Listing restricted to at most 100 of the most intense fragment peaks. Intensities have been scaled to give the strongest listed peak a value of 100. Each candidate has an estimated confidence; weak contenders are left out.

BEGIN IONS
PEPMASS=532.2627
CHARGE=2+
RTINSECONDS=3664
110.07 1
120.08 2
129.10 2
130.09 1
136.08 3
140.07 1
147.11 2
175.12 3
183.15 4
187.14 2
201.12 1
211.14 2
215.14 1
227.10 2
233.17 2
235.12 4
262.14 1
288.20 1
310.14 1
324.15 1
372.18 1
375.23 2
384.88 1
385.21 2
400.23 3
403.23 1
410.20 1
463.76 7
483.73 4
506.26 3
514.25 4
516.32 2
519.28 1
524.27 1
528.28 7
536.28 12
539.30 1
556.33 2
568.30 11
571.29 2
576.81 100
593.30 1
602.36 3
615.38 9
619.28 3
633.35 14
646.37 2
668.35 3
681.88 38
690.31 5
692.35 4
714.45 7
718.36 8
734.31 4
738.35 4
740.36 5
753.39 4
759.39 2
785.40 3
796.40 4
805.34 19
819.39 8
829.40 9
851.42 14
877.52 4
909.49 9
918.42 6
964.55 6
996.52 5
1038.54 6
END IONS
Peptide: PHHWMLDK
P(correct): 90%
Not ruled out: none close
PTMs: none
Elemental formula: C49H70N14O11S
Calculated mass: 1062.5069 Da
Mass error: +3.7 ppm
Share of listed intensity explained: 8%
Precursor neutral mass: 1062.511 Da
Order taken from the database: none
Fragment annotation: {"829.40": "y6", "692.35": "y5", "483.73": "y7++", "235.12": "b2", "506.26": "y4", "129.10": "y1-H2O", "147.11": "y1", "375.23": "y3", "110.07": "imm(H)", "262.14": "y2", "372.18": "b3", "130.09": "y1-NH3"}

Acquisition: The study's record names Homo sapiens and Toxoplasma gondii RH. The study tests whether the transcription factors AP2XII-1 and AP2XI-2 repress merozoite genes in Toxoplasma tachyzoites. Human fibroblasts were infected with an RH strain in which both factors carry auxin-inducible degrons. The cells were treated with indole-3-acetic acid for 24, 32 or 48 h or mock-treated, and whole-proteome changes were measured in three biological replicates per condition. Digestion of the proteins employed trypsin. Measurements were performed with Q Exactive HF as the instrument.